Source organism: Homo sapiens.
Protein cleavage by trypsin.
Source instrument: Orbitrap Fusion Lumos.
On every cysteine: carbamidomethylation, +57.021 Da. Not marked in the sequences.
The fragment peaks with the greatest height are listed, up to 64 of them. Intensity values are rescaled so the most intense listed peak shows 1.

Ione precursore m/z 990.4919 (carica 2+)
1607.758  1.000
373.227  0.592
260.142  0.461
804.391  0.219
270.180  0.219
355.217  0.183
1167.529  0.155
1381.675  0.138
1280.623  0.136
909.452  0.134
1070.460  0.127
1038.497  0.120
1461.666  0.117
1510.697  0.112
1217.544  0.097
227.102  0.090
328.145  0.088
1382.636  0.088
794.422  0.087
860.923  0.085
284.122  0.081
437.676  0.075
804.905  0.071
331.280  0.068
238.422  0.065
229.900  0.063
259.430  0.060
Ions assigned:
227.102 int(PE)
260.142 b2
355.217 b3-H2O
373.227 b3
794.422 y6
804.391 y13++
860.923 y14++
909.452 y7
1038.497 y8
1167.529 y9
1280.623 y10
1381.675 y11
1510.697 y12
1607.758 y13
Candidates:
1. MKIPETLEEDQQFMLK (confidence 0.99)
Theoretical neutral mass: 1978.9744 Da | Mass error: -2.6 ppm | Share of listed intensity explained: 74% | Bonds covered: 9 of 15 | From protein: Translocation protein SEC63 homolog (SEC63, Q9UGP8) | Position in protein: 312-327